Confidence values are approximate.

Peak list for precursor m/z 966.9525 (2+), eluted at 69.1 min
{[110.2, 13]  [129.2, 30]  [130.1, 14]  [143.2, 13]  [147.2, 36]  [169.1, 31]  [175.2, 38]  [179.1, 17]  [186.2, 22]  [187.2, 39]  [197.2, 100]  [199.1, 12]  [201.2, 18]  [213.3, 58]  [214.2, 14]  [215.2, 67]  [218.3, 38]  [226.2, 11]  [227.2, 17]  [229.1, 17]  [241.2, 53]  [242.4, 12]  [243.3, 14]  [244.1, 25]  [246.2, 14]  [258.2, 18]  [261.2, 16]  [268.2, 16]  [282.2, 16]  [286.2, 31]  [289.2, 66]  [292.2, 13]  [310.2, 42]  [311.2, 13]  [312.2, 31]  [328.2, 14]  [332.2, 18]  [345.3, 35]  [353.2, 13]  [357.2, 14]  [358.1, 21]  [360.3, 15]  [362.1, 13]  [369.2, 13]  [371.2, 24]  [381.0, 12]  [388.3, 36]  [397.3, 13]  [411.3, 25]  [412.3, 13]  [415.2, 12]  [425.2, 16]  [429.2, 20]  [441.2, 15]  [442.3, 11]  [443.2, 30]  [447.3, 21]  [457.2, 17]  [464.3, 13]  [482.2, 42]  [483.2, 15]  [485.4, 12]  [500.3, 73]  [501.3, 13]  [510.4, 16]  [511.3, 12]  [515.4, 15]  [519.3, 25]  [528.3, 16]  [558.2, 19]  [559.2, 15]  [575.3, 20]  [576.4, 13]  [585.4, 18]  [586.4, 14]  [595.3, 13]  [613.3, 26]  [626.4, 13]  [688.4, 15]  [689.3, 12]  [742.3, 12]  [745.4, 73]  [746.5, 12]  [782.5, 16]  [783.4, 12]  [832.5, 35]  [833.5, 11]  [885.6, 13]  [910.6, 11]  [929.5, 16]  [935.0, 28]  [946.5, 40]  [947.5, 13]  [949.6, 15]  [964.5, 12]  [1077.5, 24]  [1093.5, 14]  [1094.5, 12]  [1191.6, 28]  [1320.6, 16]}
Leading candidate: (+42.01)-ATIDGLENMNSPEMVAAK
Assignment confidence: 0.75
Measured neutral mass: 1931.890 Da
Matched peaks: y1-H2O at 129.2, y1 at 147.2, a2 at 187.2, b2-H2O at 197.2, y2-NH3 at 201.2, b2 at 215.2, y2 at 218.3, y3 at 289.2, b3-H2O at 310.2, b3 at 328.2, y4 at 388.3, a4 at 415.2, b4-H2O at 425.2, b4 at 443.2, b5-H2O at 482.2, b5-H2O iso1 at 483.2, b5 at 500.3, b5 iso1 at 501.3, y5 at 519.3, a6 at 585.4, b6-H2O at 595.3, b6 at 613.3, b7 at 742.3, y7 at 745.4, y7 iso1 at 746.5, y8 at 832.5, y8 iso1 at 833.5, y17 2+ at 910.6, y9-NH3 at 929.5, y9 at 946.5, y9 iso1 at 947.5, y10 at 1077.5, y11 at 1191.6, y12 at 1320.6

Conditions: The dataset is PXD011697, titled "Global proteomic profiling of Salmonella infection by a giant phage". Source organism: Salmonella phage SPN3US. Sample conditions: material: cells; medium: M9CA medium with glucose. Cleaved with trypsin. Data acquired on Orbitrap Fusion Lumos. Fragment masses are of low resolution, good to about 0.5 m/z.